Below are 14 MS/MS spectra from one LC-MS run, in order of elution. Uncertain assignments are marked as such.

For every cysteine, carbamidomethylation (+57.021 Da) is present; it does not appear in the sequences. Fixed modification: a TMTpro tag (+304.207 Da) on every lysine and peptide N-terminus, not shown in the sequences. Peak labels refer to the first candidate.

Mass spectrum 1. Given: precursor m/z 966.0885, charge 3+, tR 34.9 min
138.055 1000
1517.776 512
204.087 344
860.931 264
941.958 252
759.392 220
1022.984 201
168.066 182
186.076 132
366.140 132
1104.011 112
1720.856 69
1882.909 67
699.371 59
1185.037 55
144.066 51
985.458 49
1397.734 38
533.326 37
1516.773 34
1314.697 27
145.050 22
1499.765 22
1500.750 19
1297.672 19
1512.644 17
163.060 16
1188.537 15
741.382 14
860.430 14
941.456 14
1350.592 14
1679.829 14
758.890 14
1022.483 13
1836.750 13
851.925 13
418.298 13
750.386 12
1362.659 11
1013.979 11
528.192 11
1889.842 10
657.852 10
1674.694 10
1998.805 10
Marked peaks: 418.298 b1 +L | 533.326 b2 +D | 138.055 ox HexNAc fragment | 144.066 ox HexNAc fragment | 168.066 ox HexNAc-2H2O | 186.076 ox HexNAc-H2O | 204.087 ox HexNAc | 366.140 ox HexHexNAc | 528.192 ox Hex2HexNAc | 657.852 Y0 2+ | 759.392 Y1 2+ | 860.931 Y2 2+ | 941.958 Y3 2+ | 1022.984 Y4 2+ | 1104.011 Y5 2+ | 1314.697 Y0 | 1517.776 Y1 | 1720.856 Y2 | 1882.909 Y3
Leading candidate: LDGSTN(+1581.56)FTR
Est. probability: 0.90
Matched intensity: 87%
Bond coverage: 2 of 8
From protein: Fibroleukin (FGL2, Q14314)
Residues: 258-266
Precursor neutral mass: 2895.244 Da

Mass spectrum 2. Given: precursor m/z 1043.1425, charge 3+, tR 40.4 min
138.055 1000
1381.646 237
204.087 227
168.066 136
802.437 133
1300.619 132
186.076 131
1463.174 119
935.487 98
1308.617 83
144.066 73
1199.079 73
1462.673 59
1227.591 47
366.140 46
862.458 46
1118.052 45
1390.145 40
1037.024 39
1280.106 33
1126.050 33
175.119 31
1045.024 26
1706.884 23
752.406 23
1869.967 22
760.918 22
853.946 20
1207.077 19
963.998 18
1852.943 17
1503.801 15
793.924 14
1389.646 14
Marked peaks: -
Leading candidate: unknown
Precursor neutral mass: 3126.406 Da

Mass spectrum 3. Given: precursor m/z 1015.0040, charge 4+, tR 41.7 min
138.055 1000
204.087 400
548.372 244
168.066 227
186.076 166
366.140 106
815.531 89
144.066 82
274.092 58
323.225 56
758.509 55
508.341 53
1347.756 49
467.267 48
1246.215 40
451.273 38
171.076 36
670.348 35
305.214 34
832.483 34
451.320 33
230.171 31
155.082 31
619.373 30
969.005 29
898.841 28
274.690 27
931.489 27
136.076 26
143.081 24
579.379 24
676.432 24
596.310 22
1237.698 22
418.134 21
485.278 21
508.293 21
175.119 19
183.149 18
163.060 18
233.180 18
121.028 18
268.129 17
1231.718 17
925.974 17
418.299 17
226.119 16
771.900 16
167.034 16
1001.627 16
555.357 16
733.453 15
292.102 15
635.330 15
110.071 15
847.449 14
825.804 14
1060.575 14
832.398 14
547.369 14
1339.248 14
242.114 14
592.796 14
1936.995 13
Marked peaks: 451.320 y1 +K | 548.372 y2 +P | 274.690 y2 2+ | 758.509 y4 +PL | 815.531 y5 +G | 1001.627 y7 +SV | 1231.718 y9 +TE | 418.299 b1 +L | 555.357 b2 +H | 451.273 b5-H2O 2+ | 508.293 b6-H2O 2+ | 138.055 ox HexNAc fragment | 144.066 ox HexNAc fragment | 168.066 ox HexNAc-2H2O | 186.076 ox HexNAc-H2O | 204.087 ox HexNAc | 366.140 ox HexHexNAc | 898.841 Y1 3+ | 1246.215 Y0 2+ | 1347.756 Y1 2+ | 155.082 int GP | 110.071 immonium H | 305.214 cleaved tag
Leading candidate: LHINHNNLTESVGPLPK, glycosylated (about 1566 Da of glycan, composition uncertain)
Est. probability: 0.90
Precursor neutral mass: 4055.987 Da

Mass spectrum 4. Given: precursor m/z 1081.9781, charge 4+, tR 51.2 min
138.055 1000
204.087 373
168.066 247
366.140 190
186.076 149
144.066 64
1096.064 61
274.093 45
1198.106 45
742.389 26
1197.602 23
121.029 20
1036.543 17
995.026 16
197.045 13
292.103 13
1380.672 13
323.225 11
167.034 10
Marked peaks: -
Leading candidate: not identified
Precursor neutral mass: 4323.883 Da

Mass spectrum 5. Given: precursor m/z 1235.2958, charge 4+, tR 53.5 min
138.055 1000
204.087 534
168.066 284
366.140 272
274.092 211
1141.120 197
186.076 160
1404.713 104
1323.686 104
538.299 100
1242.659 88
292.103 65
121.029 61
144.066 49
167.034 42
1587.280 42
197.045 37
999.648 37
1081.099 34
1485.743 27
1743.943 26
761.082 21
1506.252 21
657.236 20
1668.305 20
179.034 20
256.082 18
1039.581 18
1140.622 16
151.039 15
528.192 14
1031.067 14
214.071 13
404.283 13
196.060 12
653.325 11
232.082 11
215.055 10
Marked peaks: -
Leading candidate: unknown
Precursor neutral mass: 4937.154 Da

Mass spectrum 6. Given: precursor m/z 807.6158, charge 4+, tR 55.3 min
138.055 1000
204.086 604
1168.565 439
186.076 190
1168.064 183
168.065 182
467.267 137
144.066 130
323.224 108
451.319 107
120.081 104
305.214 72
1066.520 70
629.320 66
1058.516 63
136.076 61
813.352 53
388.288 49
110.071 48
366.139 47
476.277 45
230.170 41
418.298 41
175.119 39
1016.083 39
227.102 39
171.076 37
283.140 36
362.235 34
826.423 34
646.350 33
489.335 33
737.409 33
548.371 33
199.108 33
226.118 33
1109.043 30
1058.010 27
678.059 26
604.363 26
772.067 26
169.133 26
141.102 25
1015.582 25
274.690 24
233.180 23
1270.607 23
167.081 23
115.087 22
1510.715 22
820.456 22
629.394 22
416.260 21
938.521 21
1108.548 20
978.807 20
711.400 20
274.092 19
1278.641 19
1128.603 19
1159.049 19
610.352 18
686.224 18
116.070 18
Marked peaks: 175.119 y1 +R | 416.260 y3 +QI | 646.350 y5 +TE | 362.235 b1 +G | 610.352 b3 +TF | 711.400 b4 +T | 826.423 b5 +D | 629.320 y5-NH3 | 1058.516 y9-NH3 | 138.055 ox HexNAc fragment | 144.066 ox HexNAc fragment | 168.065 ox HexNAc-2H2O | 186.076 ox HexNAc-H2O | 204.086 ox HexNAc | 366.139 ox HexHexNAc | 1066.520 Y0 2+ | 1168.064 Y1 2+ | 120.081 immonium F | 305.214 cleaved tag | 1168.565 Y1 2+ M+1
Leading candidate: GTFTDCALAN(+1095.40)MTEQIR
Est. probability: 0.90
Matched intensity: 68%
Bond coverage: 7 of 15
From protein: Collagen alpha-2(VI) chain (COL6A2, P12110)
Residues: 131-146
Precursor neutral mass: 3226.434 Da

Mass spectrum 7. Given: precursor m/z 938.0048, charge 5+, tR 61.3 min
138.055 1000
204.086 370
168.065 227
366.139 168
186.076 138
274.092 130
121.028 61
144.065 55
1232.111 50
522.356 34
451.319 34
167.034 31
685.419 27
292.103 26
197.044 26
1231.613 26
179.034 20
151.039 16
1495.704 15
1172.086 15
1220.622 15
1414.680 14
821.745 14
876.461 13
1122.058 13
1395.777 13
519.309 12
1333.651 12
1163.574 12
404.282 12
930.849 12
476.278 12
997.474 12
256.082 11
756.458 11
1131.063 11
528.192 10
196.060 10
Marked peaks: -
Leading candidate: none found
Precursor neutral mass: 4684.988 Da

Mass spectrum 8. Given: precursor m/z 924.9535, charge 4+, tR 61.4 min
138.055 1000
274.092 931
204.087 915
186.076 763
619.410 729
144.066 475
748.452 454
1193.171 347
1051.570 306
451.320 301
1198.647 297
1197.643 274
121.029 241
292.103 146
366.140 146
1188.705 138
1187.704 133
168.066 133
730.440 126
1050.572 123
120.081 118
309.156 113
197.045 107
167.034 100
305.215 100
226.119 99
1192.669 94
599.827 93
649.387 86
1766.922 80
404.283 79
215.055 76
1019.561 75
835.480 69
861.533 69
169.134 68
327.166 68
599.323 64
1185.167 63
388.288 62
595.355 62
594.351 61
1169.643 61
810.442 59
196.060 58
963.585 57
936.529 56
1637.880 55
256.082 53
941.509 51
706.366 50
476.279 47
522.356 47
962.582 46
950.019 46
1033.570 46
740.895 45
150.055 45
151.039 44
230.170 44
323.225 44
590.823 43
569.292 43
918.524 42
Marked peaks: 451.320 y1 +K | 522.356 y2 +A | 619.410 y3 +P | 861.533 y5 +IE | 962.582 y6 +T | 1187.704 y8 +PQ | 594.351 y8 2+ | 404.283 b1 +V | 649.387 b4 +SGT | 748.452 b5 +V | 835.480 b6 +S | 936.529 b7 +T | 1050.572 b8 +N | 1197.643 b9 +F | 810.442 y12-NH3 2+ | 730.440 b5-H2O | 918.524 b7-H2O | 1169.643 a9 | 138.055 ox HexNAc fragment | 144.066 ox HexNAc fragment | 168.066 ox HexNAc-2H2O | 186.076 ox HexNAc-H2O | 204.087 ox HexNAc | 274.092 ox NeuAc-H2O | 292.103 ox NeuAc | 366.140 ox HexHexNAc | 1192.669 Y0 2+ | 226.119 int PQ | 309.156 int PQT-H2O | 327.166 int PQT | 569.292 int PQTIE | 120.081 immonium F | 305.215 cleaved tag | 1188.705 y8 M+1 | 1198.647 b9 M+1
Leading candidate: VSGTVSTNFPQTIEPAK + O-linked sugar of composition HexNAc2Hex2NeuAc2 (+1312.455 Da) (site open)
Est. probability: 0.90
Precursor neutral mass: 3695.785 Da

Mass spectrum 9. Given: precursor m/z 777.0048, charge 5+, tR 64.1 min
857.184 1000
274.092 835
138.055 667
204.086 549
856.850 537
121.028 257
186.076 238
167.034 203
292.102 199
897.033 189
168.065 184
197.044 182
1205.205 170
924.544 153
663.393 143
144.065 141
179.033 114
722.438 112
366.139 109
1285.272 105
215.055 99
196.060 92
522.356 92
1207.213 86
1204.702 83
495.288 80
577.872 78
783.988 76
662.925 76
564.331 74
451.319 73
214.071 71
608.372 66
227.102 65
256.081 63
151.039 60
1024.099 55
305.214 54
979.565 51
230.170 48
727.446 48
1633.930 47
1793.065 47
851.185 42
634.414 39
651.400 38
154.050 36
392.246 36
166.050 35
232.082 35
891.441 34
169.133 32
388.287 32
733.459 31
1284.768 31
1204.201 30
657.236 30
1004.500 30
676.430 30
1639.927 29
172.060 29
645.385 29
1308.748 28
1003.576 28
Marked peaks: 451.319 y1 +K | 522.356 y2 +A | 651.400 y3 +E | 722.438 y4 +A | 577.872 y5 2+ +K | 634.414 y6 2+ +I | 662.925 y7 2+ +G | 727.446 y8 2+ +E | 783.988 y9 2+ +I | 1793.065 y11 +PE | 897.033 y11 2+ | 392.246 b1 +S | 564.331 b3 +AT | 663.393 b4 +V | 1024.099 b14 2+ | 645.385 b4-H2O | 138.055 ox HexNAc fragment | 144.065 ox HexNAc fragment | 168.065 ox HexNAc-2H2O | 186.076 ox HexNAc-H2O | 204.086 ox HexNAc | 274.092 ox NeuAc-H2O | 292.102 ox NeuAc | 366.139 ox HexHexNAc | 657.236 ox HexHexNAcNeuAc | 856.850 Y0 3+ | 924.544 Y1 3+ | 1284.768 Y0 2+ | 227.102 int PE | 305.214 cleaved tag | 857.184 Y0 3+ M+1
Leading candidate: SATVIPEIEGIKAEAK + O-linked sugar of composition HexNAc2Hex2NeuAc2 (+1312.455 Da) (site open)
Est. probability: 0.90
Precursor neutral mass: 3879.988 Da

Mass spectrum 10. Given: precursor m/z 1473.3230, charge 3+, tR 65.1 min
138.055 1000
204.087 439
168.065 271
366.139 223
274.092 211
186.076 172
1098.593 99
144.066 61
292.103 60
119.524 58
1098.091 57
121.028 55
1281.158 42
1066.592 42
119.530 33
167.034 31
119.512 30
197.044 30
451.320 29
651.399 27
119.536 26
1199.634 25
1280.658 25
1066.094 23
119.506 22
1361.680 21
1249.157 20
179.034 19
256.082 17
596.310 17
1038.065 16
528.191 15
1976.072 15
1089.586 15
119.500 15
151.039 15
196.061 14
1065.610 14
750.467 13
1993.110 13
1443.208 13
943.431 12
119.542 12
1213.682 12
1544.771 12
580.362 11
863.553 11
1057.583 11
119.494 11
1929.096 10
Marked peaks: 451.320 y1 +K | 580.362 y2 +E | 651.399 y3 +A | 750.467 y4 +V | 863.553 y5 +L | 1065.610 y7 +SD | 138.055 ox HexNAc fragment | 144.066 ox HexNAc fragment | 168.065 ox HexNAc-2H2O | 186.076 ox HexNAc-H2O | 204.087 ox HexNAc | 366.139 ox HexHexNAc | 528.191 ox Hex2HexNAc | 1098.091 Y1 2+ | 1199.634 Y2 2+ | 1280.658 Y3 2+ | 1361.680 Y4 2+ | 1098.593 Y1 2+ M+1 | 1281.158 Y3 2+ M+1
Leading candidate: NM(+15.99)TLFSDLVAEK carrying about 2426 Da of N-glycan of unsettled composition
Est. probability: 0.90
Precursor neutral mass: 4416.947 Da

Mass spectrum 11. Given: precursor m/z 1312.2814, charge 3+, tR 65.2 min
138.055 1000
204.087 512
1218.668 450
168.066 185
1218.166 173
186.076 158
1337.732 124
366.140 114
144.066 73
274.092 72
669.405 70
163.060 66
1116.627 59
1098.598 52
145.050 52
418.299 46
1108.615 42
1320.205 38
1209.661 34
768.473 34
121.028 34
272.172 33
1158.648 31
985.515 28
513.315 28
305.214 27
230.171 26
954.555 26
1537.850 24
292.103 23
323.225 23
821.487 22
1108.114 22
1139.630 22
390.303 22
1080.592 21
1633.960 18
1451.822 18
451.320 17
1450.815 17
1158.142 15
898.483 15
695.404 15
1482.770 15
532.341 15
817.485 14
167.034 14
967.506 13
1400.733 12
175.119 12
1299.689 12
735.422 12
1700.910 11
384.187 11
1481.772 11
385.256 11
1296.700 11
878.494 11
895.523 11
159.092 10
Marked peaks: 175.119 y1 +R | 272.172 y2 +P | 385.256 y3 +L | 513.315 y4 +Q | 669.405 y6 +GV | 768.473 y7 +V | 954.555 y8 +W | 1139.630 y10 +GQ | 1337.732 y12 +PT | 1450.815 y13 +L | 1537.850 y14 +S | 1700.910 y15 +Y | 418.299 b1 +L | 532.341 b2 +N | 695.404 b3 +Y | 895.523 b5 +SL | 878.494 b5-NH3 | 390.303 a1 | 138.055 ox HexNAc fragment | 144.066 ox HexNAc fragment | 168.066 ox HexNAc-2H2O | 186.076 ox HexNAc-H2O | 204.087 ox HexNAc | 366.140 ox HexHexNAc | 1116.627 Y0 2+ | 1218.166 Y1 2+ | 1400.733 Y3 2+ | 1481.772 Y4 2+ | 384.187 int PTGQ | 159.092 immonium W | 305.214 cleaved tag | 1218.668 Y1 2+ M+1 | 1451.822 y13 M+1
Leading candidate: LNYSLPTGQWVGVQLPR plus an N-glycan near 1703 Da; its composition is open
Est. probability: 0.90
Precursor neutral mass: 3933.822 Da

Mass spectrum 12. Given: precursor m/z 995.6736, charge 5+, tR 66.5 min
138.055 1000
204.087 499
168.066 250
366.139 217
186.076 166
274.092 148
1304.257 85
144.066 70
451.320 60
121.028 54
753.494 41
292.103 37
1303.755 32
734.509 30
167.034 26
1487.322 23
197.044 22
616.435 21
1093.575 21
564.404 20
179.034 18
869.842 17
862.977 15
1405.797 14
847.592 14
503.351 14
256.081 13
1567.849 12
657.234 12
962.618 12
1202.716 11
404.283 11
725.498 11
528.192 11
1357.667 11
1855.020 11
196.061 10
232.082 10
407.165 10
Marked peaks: -
Leading candidate: no confident match
Precursor neutral mass: 4973.332 Da

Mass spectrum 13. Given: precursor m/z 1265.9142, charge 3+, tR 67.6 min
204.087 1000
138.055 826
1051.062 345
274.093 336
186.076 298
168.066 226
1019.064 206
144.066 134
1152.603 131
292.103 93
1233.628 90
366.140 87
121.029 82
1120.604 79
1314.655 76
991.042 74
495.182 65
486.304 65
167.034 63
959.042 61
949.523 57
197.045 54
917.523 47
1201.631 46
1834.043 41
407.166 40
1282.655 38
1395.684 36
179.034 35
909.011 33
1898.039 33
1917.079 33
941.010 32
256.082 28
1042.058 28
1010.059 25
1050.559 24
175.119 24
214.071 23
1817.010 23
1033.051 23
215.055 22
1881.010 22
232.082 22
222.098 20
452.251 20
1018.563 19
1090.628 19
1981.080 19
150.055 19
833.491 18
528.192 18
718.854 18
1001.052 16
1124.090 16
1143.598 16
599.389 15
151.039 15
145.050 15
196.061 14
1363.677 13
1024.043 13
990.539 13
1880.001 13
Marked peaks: 175.119 y1 +R | 486.304 y4 +PTL | 599.389 y5 +L | 833.491 y7 +SF | 1090.628 y10 +GSL | 452.251 b1 +M(+15.99) | 138.055 ox HexNAc fragment | 144.066 ox HexNAc fragment | 168.066 ox HexNAc-2H2O | 186.076 ox HexNAc-H2O | 204.087 ox HexNAc | 274.093 ox NeuAc-H2O | 292.103 ox NeuAc | 366.140 ox HexHexNAc | 528.192 ox Hex2HexNAc | 949.523 Y0 2+ | 1051.062 Y1 2+ | 1124.090 Y1+Fuc 2+ | 1233.628 Y3 2+ | 1314.655 Y4 2+ | 1395.684 Y5 2+ | 1898.039 Y0
Leading candidate: M(+15.99)IEN(+1897.68)GSLSFLPTLR
Est. probability: 0.90
Matched intensity: 70%
Bond coverage: 6 of 13
From protein: Biglycan (BGN, P21810)
Residues: 267-280
Precursor neutral mass: 3794.721 Da

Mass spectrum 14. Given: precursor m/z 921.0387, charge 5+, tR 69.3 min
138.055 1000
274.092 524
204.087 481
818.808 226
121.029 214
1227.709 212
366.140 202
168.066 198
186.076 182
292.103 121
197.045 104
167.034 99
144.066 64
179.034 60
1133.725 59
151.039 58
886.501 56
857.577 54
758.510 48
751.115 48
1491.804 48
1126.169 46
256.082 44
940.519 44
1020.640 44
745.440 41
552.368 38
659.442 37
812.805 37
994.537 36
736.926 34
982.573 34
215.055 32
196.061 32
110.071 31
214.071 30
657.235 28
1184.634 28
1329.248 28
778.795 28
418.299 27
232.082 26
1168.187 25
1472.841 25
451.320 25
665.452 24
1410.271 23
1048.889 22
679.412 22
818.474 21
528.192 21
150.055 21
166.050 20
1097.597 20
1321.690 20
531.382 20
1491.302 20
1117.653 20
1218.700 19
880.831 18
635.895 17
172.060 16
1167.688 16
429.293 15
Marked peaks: -
Leading candidate: not identified
Precursor neutral mass: 4600.157 Da

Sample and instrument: Sample species: Homo sapiens. Recorded for this sample: material: aortic valve leaflet; extract: guanidine HCl extract, glycopeptide enriched (HILIC-Z); multiplexed groups: control valve, noncalcified and calcified regions of diseased valve, pooled reference. enzyme=trypsin. How were the spectra acquired? On Orbitrap Ascend, using HCD.